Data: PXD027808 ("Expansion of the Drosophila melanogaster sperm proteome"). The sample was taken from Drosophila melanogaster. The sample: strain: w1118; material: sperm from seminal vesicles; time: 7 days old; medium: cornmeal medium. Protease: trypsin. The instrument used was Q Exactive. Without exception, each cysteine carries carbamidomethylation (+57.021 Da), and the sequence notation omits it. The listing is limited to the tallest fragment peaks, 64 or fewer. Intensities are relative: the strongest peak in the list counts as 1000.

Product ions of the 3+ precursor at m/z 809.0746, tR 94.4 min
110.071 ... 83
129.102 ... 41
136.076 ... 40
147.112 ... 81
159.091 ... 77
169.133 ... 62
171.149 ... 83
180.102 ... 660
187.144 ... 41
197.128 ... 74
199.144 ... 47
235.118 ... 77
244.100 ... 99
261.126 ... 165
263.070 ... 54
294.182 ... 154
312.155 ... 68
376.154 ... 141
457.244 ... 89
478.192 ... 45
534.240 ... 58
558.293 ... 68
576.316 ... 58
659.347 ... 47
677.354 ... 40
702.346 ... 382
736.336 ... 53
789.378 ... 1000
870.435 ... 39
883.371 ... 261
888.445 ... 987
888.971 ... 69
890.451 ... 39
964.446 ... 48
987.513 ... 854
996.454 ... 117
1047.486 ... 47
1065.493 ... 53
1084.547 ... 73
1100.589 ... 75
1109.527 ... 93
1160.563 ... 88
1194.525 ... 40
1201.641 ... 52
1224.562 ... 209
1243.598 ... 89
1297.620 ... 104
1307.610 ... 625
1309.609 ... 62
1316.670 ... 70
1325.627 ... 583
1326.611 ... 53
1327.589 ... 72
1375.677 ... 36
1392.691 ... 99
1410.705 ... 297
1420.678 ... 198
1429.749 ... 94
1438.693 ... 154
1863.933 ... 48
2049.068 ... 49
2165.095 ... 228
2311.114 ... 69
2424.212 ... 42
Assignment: LM(ox)DWSPHLLDTIVVSGSTYFK, probability 99%
Modified residues: oxidation on M2
Elemental formula: C112H169N25O33S
Theoretical neutral mass: 2424.2035 Da
Intensity explained: 79%
Cleavages seen: 16 of 20
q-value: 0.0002
Protein match: MIP05510p (CG12973, Q9VP43)
Protein positions: 1555-1575
Order taken from the database: L1-M2, W4-S5, P6-H7, G16-S17
Matched peaks:
  110.071 imm H
  129.102 y1-H2O
  136.076 imm Y
  147.112 y1
  159.091 imm W
  171.149 VV-CO internal
  197.128 b2-CH4SO
  199.144 VV internal
  235.118 PH internal
  261.126 b2
  263.070 M(ox)D internal
  294.182 y2
  312.155 b3-CH4SO
  376.154 b3
  457.244 y3
  558.293 y4
  576.316 PHLLD internal
  702.346 y6
  789.378 y7
  870.435 y8-H2O
  883.371 b7
  888.445 y8
  888.971 y16^2
  987.513 y9
  996.454 b8
  1100.589 y10
  1109.527 b9
  1201.641 y11
  1224.562 b10
  1297.620 a11
  1307.610 b11-H2O
  1316.670 y12
  1325.627 b11
  1410.705 a12
  1420.678 b12-H2O
  1429.749 y13
  1438.693 b12
  2165.095 y19